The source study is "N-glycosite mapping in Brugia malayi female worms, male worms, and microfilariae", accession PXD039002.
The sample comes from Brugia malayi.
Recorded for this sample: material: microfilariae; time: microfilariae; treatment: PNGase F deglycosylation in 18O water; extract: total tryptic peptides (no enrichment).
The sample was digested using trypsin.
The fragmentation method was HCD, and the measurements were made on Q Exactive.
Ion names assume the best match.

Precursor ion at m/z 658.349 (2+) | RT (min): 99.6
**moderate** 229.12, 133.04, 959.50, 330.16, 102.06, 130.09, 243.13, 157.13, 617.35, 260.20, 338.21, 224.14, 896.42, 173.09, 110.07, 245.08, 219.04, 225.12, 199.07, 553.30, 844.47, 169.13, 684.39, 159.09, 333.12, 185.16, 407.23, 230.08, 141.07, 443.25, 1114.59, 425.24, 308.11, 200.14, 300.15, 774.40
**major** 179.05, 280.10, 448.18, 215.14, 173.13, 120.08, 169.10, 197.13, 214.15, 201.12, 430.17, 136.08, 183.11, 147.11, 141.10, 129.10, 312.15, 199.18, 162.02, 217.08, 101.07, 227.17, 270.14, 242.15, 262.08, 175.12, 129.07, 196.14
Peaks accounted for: y(1) +C[+57.0215] (179.05); y(2) +T (280.10); y(4) +PA (448.18); b(2) +QI (242.15); b(6) (684.39); y(2)-H2O (262.08); y(3)-H2O (333.12); y(4)-H2O (430.17); b(2)-H2O (224.14); b(2)-NH3 (225.12); b(3)-NH3 (338.21); b(4)-NH3 (425.24); b(5)-H2O (553.30); a(1) (101.07); a(2) (214.15); internal PAT (270.14); internal LSE-H2O (312.15); internal LSE (330.16); internal ILSE (443.25); imm. E (102.06); imm. C(cam) (133.04)
Top candidate: QILSEILAPATC[+57.0215]
How sure: probable
Modifications: carbamidomethylation on C12; Calculated monoisotopic mass: 1314.6853 Da; Intensity explained: 39%; Bonds covered: 5 of 11; From protein: U4/U6 small nuclear ribonucleoprotein Prp31 (bma-prp-31, A0A0K0IZP0); Location: 149-160; Observed mass: 1314.683 Da; Termini: one end was not made by the enzyme; Order not fixed by the main ion series: Q1-I2, L3-I6, L7-A8, P9-A10